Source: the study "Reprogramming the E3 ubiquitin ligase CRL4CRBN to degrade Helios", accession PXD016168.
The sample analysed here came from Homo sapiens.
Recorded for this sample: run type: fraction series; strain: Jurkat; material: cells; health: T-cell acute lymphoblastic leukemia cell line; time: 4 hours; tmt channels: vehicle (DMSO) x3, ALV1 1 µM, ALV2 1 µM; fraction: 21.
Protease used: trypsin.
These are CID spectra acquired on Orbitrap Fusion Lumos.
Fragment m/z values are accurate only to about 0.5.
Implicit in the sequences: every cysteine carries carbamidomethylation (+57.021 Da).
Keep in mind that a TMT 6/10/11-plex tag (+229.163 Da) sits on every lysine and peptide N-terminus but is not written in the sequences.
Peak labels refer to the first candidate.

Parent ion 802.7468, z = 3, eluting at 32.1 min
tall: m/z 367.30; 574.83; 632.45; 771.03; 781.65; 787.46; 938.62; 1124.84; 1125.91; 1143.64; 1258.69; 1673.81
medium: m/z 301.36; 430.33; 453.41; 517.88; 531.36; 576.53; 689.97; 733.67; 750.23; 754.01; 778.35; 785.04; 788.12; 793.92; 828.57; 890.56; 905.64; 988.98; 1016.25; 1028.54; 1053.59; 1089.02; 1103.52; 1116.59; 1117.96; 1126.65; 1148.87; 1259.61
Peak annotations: 301.36: b1, 367.30: y2(2+), 430.33: b2, 453.41: y4(2+), 517.88: y5(2+), 531.36: b3, 574.83: y6(2+), 632.45: y7(2+), 689.97: y8(2+), 733.67: y2, 771.03: b13-H2O(2+), 828.57: b6, 905.64: y4, 938.62: y13(2+), 988.98: y14(2+), 1016.25: b15(2+), 1028.54: b8, 1053.59: y15(2+), 1143.64: b9, 1148.87: y6, 1258.69: b10, 1259.61: b10 13C, 1673.81: b14
Ranked matches:
- AETPT(fo)AAEDDNEGDKK (confidence 0.85)
PTMs: formylation on T5; Elemental formula: C92[13C]12H167N22[15N]3O39; Precursor mass error: +0.8 ppm; Bonds covered: 11 of 15; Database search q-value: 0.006; Protein: Eukaryotic translation initiation factor 5B (EIF5B, O60841); Taxon: Homo sapiens